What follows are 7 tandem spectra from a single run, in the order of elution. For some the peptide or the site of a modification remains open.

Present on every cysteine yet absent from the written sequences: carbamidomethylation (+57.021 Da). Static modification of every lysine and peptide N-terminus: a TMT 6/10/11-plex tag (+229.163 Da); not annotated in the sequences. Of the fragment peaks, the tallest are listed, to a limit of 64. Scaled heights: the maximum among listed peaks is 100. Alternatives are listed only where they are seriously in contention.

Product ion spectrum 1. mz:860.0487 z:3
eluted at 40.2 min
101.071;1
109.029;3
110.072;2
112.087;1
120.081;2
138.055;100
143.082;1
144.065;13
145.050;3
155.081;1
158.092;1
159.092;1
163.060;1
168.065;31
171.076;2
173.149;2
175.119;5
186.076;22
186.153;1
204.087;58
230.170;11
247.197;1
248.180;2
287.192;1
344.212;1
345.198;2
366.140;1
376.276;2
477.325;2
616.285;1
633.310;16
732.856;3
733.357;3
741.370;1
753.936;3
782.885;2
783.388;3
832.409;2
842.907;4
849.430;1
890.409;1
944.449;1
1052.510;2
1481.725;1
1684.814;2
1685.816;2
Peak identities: {"138.055": "HexNAc fragment oxonium", "204.087": "HexNAc oxonium", "168.065": "HexNAc-2H2O oxonium", "186.076": "HexNAc-H2O oxonium", "633.310": "y5", "144.065": "HexNAc fragment oxonium", "230.170": "cleaved tag", "175.119": "y1", "842.907": "Y1(2+)", "1685.816": "Y1 iso1", "1684.814": "Y1", "832.409": "b6-NH3", "120.081": "Imm-F", "366.140": "HexHexNAc oxonium", "158.092": "y1-NH3", "890.409": "y8", "944.449": "Y2(2+)", "741.370": "Y0(2+)", "112.087": "Imm-R-NH3", "849.430": "b6", "616.285": "y5-NH3", "143.082": "int(AA)", "101.071": "Imm-Q", "159.092": "Imm-W", "1481.725": "Y0", "344.212": "b1"}
Sequences that fit:
1. N(+1095.40)FTAADWGQSR with an M+1 precursor (fairly high)
Theoretical neutral mass: 2576.1228 Da

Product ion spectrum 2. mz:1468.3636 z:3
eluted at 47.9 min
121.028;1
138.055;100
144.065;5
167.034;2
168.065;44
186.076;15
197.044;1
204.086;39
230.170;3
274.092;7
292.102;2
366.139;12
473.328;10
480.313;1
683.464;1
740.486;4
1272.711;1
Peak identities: none
Sequences that fit: unidentified

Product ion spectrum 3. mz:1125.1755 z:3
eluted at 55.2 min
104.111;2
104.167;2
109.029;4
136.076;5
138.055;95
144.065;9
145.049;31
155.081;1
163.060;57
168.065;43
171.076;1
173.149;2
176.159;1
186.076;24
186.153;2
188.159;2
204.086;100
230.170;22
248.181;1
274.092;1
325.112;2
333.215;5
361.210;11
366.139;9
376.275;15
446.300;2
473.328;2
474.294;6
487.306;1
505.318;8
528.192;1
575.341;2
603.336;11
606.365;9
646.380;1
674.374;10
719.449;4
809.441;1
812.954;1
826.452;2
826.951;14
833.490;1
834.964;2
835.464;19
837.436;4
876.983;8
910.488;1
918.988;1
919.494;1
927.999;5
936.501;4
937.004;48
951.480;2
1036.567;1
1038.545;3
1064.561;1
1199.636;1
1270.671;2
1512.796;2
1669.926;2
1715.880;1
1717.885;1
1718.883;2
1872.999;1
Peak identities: {"204.086": "HexNAc oxonium", "138.055": "HexNAc fragment oxonium", "937.004": "Y1(2+)", "168.065": "HexNAc-2H2O oxonium", "186.076": "HexNAc-H2O oxonium", "230.170": "cleaved tag", "835.464": "Y0(2+)", "376.275": "y1", "603.336": "b3", "361.210": "b1", "674.374": "b4", "606.365": "y3", "366.139": "HexHexNAc oxonium", "144.065": "HexNAc fragment oxonium", "505.318": "y2", "474.294": "b2", "136.076": "Imm-Y", "333.215": "a1", "837.436": "b5", "719.449": "y4", "1038.545": "Y2(2+)", "951.480": "b6", "575.341": "a3", "1669.926": "Y0", "446.300": "a2", "809.441": "a5", "1872.999": "Y1", "1036.567": "a7", "528.192": "Hex2HexNAc oxonium", "833.490": "y5", "487.306": "y2-H2O", "1064.561": "b7", "646.380": "a4"}
Sequences that fit:
1. MLEAYN(+1702.58)LTEK with an M+1 precursor (fairly high)
Theoretical neutral mass: 3371.4976 Da

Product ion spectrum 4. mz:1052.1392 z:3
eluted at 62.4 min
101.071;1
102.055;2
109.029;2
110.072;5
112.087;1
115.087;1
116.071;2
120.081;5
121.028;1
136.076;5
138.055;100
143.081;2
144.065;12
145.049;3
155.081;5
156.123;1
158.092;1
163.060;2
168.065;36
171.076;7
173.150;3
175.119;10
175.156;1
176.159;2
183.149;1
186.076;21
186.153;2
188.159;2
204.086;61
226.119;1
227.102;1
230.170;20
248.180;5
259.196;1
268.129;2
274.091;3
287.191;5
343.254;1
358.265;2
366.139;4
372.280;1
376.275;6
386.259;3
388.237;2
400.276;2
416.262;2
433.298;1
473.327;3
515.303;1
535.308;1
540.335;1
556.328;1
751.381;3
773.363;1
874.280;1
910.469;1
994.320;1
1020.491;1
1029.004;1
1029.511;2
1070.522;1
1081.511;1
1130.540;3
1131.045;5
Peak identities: {"138.055": "HexNAc fragment oxonium", "204.086": "HexNAc oxonium", "168.065": "HexNAc-2H2O oxonium", "186.076": "HexNAc-H2O oxonium", "230.170": "cleaved tag", "144.065": "HexNAc fragment oxonium", "175.119": "y1", "287.191": "b1", "120.081": "Imm-F", "1131.045": "Y1(2+) iso1", "366.139": "HexHexNAc oxonium", "751.381": "b5", "1130.540": "Y1(2+)", "1029.511": "Y0(2+) iso1", "416.262": "y3", "102.055": "Imm-E", "388.237": "b2", "1029.004": "Y0(2+)", "158.092": "y1-NH3", "535.308": "b3", "101.071": "Imm-Q", "259.196": "a1", "112.087": "Imm-R-NH3"}
Sequences that fit:
1. GTFTDCALAN(+1095.40)MTEQIR with an M+2 precursor (fairly high)
Theoretical neutral mass: 3151.3886 Da

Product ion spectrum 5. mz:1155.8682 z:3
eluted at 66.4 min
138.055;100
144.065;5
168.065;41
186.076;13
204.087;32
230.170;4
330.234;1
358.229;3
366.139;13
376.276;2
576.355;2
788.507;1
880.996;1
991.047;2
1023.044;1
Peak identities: none
Sequences that fit: none found

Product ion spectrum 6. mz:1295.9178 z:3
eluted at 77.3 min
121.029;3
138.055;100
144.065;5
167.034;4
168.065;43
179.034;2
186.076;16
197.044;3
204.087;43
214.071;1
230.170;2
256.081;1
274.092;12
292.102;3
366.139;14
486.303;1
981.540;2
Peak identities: none
Sequences that fit: no reliable match

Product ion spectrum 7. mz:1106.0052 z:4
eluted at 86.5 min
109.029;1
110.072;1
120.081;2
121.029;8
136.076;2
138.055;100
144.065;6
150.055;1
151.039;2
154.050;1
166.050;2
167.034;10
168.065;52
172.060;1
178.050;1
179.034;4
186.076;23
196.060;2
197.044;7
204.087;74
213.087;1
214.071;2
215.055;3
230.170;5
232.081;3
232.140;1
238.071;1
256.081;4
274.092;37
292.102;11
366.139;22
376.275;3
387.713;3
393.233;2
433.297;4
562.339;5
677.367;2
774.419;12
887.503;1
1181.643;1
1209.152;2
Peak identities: none
Sequences that fit: no confident match

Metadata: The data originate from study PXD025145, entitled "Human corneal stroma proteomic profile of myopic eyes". The origin of the sample is Homo sapiens. Sample conditions: run type: fraction series; material: corneal stroma tissue (surgical lenticule); clinical group: myopia; tmt channels: low myopia (3 pools) and high myopia (3 pools); fraction: fraction 8. Digestion of the proteins employed trypsin. Spectra from Q Exactive, fragmentation method HCD.